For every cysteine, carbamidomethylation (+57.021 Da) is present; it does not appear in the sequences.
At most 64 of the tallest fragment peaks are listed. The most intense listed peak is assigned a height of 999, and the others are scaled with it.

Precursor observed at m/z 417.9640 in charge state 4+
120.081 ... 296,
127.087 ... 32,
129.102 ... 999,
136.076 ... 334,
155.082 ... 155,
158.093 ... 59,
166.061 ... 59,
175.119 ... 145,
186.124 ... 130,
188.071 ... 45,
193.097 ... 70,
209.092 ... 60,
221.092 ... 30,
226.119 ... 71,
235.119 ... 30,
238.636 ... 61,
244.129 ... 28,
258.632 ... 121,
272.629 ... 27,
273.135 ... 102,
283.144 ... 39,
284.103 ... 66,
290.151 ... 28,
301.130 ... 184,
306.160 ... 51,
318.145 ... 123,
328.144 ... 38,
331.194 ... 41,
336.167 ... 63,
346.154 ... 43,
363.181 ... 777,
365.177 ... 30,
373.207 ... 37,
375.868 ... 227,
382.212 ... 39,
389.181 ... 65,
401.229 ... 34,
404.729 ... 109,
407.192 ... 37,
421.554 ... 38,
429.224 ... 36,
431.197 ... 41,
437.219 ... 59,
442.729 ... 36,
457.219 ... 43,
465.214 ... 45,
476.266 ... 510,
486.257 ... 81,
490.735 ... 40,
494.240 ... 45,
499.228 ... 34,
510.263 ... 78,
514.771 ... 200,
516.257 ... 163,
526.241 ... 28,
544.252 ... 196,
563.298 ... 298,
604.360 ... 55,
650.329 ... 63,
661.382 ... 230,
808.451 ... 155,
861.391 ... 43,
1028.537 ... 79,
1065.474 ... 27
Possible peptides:
* DKYHPGYFGKLGMR	almost certain, 98%
Chemical formula: C77H113N21O19S | Monoisotopic mass: 1667.8242 Da | Error: +1.6 ppm | Share of listed intensity explained: 73% | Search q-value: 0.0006 | Protein: Large ribosomal subunit protein uL15 (LOC113508582, A0A7E5X521) | Position in protein: 46-59 | Protein's organism: Trichoplusia ni | Precursor neutral mass: 1667.827 Da | Specificity: one end was not made by the enzyme | Stretches of unproven order: D1-K2
Labelled peaks: 175.12 y1; 306.16 y2; 363.18 y3; 476.27 y4; 238.64 y4^2; 604.36 y5; 661.38 y6; 331.19 y6^2; 808.45 y7; 404.73 y7^2; 486.26 y8^2; 1028.54 y9; 514.77 y9^2; 563.30 y10^2; 375.87 y10^3; 421.55 y11^3; 244.13 b2; 407.19 b3; 544.25 b4; 272.63 b4^2; 861.39 b7; 431.20 b7^2; 1065.47 b9; 158.09 y1-NH3; 346.15 y3-NH3; 226.12 b2-H2O; 389.18 b3-H2O; 526.24 b4-H2O; 516.26 a4; 127.09 int(PG-CO); 155.08 int(PG); 186.12 int(GK); 193.10 int(GY-CO); 221.09 int(GY); 235.12 int(HP); 273.14 int(YH-CO); 301.13 int(YH); 318.15 int(PGY); 429.22 int(KYH); 465.21 int(PGYF); 650.33 int(PGYFGK); 120.08 imm(F); 136.08 imm(Y)

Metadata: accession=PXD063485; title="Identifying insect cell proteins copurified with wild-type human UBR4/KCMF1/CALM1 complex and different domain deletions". Sample organism: Trichoplusia ni. The sample: strain: High Five cells; material: purified recombinant human UBR4/KCMF1/CALM1 complex with copurified insect proteins; extract: HisTrap affinity and size-exclusion purification. Enzymatic digestion was performed using Asp-N. The measurements used Orbitrap Exploris 480 as the mass spectrometer and HCD for fragmentation.